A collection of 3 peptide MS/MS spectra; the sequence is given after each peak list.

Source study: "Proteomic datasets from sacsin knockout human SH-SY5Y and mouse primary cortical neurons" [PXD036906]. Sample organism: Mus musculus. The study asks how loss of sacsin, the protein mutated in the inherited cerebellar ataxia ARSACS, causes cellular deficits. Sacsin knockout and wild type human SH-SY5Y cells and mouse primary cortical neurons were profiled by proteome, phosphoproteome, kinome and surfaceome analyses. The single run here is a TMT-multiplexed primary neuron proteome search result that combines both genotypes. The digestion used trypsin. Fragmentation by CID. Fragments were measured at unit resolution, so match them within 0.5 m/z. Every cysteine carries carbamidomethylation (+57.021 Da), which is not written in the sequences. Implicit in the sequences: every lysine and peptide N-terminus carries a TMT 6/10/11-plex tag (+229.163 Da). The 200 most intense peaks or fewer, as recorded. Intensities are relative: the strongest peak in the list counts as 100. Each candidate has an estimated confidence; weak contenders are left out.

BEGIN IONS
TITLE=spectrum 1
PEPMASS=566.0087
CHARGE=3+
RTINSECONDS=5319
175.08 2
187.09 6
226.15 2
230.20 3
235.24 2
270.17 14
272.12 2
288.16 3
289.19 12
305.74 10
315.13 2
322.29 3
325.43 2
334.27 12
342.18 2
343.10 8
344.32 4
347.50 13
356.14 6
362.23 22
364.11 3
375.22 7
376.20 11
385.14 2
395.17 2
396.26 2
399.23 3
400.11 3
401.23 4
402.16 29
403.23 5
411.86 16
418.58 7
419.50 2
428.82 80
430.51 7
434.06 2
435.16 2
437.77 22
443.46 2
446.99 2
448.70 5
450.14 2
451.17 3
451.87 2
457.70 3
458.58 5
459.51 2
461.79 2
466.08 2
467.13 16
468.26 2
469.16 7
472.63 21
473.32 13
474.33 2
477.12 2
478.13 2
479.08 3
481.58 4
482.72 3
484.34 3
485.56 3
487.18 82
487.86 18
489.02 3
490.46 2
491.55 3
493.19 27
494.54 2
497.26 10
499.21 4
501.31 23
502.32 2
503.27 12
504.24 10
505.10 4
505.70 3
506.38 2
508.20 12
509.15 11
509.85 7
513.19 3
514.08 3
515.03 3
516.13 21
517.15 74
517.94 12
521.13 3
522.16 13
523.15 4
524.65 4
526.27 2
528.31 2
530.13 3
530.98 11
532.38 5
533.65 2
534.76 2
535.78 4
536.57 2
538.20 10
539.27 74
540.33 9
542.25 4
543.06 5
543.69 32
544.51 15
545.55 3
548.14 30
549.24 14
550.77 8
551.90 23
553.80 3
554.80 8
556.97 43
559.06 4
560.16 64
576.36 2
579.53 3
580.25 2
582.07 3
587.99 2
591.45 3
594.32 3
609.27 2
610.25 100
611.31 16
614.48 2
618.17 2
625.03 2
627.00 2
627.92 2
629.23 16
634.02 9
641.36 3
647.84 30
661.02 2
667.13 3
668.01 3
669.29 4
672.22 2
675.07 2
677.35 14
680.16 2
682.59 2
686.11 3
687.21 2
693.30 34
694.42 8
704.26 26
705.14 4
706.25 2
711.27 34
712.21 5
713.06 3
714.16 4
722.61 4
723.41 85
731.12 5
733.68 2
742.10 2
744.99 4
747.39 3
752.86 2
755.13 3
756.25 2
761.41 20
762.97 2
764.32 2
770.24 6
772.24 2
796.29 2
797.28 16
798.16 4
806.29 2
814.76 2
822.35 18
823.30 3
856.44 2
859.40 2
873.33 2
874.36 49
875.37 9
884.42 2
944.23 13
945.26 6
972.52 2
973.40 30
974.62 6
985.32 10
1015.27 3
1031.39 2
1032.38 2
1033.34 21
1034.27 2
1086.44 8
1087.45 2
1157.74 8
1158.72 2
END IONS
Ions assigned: 289.19 (y2) | 402.16 (y3) | 539.27 (y4) | 270.17 (y4++) | 723.41 (y6) | 362.23 (y6++) | 822.35 (y7) | 411.86 (y7++) | 985.32 (y8) | 493.19 (y8++) | 629.23 (y11++) | 677.35 (y12++) | 343.10 (b1) | 497.26 (b3) | 711.27 (b5) | 874.36 (b6) | 437.77 (b6++) | 973.40 (b7) | 487.18 (b7++) | 1157.74 (b9) | 647.84 (b10++) | 704.26 (b11++) | 761.41 (b12++) | 522.16 (y4-NH3) | 693.30 (b5-H2O) | 428.82 (b6-H2O++) | 305.74 (y5++ or b4++) | 543.69 (y9++ or b8++) | 610.25 (y5 or b4) | 560.16 (precursor-H2O+++) | 403.23 (y3 isotope) | 523.15 (y4-NH3 isotope) | 540.33 (y4 isotope) | 694.42 (b5-H2O isotope) | 712.21 (b5 isotope) | 823.30 (y7 isotope) | 875.37 (b6 isotope) | 1158.72 (b9 isotope)
Best match: LPGITYVLAHLNR 99%
Matched intensity: 53% | Organism: Mus musculus | Residues whose order the peaks leave open: I4-T5, L8-A9

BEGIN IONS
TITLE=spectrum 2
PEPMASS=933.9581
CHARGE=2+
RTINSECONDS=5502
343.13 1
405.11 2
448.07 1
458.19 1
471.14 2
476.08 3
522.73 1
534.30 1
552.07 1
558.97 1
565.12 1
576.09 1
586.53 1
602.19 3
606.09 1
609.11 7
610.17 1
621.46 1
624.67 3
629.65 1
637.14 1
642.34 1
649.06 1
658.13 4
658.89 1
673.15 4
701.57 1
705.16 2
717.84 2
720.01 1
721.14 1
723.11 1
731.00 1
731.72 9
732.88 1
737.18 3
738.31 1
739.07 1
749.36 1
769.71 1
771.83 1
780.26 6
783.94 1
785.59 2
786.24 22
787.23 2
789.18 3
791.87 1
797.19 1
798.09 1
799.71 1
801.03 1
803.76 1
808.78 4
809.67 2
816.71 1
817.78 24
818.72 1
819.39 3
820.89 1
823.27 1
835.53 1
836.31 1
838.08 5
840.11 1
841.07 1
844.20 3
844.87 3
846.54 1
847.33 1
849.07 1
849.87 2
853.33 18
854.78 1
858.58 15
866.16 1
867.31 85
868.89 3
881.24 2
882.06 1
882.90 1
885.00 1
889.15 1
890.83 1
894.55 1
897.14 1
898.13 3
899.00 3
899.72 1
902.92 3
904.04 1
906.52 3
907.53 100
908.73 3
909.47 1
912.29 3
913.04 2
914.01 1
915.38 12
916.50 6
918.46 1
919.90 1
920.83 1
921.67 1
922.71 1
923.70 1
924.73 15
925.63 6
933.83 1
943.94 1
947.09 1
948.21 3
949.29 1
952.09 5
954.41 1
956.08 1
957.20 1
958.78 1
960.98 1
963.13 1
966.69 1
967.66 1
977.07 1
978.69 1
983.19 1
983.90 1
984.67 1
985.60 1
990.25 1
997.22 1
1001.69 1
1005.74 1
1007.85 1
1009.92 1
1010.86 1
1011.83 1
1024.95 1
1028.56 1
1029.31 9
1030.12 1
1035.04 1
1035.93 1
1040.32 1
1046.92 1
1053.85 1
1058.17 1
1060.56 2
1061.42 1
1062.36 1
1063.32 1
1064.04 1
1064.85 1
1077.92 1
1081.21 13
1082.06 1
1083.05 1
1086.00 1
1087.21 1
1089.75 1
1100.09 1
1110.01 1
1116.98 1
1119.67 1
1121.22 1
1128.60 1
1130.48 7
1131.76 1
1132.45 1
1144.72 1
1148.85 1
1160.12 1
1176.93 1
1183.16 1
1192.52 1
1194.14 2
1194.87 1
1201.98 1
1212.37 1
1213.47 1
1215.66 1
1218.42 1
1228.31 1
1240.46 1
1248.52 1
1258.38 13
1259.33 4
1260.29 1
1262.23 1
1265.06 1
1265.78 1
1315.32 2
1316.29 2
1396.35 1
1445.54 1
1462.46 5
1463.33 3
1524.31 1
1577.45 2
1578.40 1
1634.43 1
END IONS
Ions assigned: 609.11 (y6) | 737.18 (y7) | 838.08 (y8) | 952.09 (y9) | 1081.21 (y10) | 1194.14 (y11) | 602.19 (b3) | 673.15 (b4) | 786.24 (b5) | 915.38 (b6) | 1029.31 (b7) | 1130.48 (b8) | 1258.38 (b9) | 1315.32 (b10) | 1462.46 (b11) | 1577.45 (b12) | 898.13 (b6-NH3) | 924.73 (precursor-H2O++) | 610.17 (y6 isotope) | 738.31 (y7 isotope) | 787.23 (b5 isotope) | 916.50 (b6 isotope) | 1030.12 (b7 isotope) | 1082.06 (y10 isotope) | 1259.33 (b9 isotope) | 1316.29 (b10 isotope) | 1463.33 (b11 isotope) | 1578.40 (b12 isotope)
Best match: LQMAIENTQGFDGVD 99%
Matched intensity: 26% | Organism: Mus musculus | Residues whose order the peaks leave open: L1-M3, G13-D15

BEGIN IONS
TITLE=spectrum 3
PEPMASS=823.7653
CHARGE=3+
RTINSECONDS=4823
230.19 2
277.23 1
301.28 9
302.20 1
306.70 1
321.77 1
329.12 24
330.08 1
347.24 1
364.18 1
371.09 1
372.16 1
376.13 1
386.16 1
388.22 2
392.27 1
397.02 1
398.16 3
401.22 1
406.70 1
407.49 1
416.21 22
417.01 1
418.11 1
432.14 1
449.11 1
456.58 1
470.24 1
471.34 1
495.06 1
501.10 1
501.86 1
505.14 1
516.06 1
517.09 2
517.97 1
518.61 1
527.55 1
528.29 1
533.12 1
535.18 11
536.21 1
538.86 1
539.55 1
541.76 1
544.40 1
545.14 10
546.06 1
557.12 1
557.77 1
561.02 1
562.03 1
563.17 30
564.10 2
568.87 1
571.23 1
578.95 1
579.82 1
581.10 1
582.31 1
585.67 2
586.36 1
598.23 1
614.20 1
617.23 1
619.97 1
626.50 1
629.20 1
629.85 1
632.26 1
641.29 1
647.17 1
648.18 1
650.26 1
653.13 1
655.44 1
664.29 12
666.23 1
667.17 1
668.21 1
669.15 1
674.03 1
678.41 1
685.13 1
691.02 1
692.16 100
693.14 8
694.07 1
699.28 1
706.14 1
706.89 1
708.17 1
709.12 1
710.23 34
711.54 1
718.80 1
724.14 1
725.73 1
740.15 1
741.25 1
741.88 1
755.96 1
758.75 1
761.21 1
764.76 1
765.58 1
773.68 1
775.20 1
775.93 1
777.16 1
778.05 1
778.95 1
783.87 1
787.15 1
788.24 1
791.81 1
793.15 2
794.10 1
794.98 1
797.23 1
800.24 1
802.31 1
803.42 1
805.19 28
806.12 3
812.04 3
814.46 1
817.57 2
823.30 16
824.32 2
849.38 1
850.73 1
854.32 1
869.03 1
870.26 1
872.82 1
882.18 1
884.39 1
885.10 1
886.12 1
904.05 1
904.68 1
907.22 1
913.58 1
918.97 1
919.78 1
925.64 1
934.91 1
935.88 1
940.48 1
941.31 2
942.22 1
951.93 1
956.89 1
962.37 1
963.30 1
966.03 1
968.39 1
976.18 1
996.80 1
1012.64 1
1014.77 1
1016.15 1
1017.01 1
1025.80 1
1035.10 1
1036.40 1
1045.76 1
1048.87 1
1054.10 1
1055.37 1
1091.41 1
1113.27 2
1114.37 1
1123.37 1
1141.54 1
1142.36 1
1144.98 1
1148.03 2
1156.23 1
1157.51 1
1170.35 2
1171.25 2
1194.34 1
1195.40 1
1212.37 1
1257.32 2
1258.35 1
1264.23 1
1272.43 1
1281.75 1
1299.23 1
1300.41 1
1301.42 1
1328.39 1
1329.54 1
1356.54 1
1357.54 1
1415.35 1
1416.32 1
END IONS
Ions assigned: 1113.27 (y9) | 545.14 (b3) | 812.04 (b6) | 546.06 (b3 isotope) | 1114.37 (y9 isotope)
Best match: DSIPVAELSASGPFESHDLLR 90%
Matched intensity: 4% | Organism: Mus musculus | Residues whose order the peaks leave open: D1-I3, P4-A6, E7-G12, P13-R21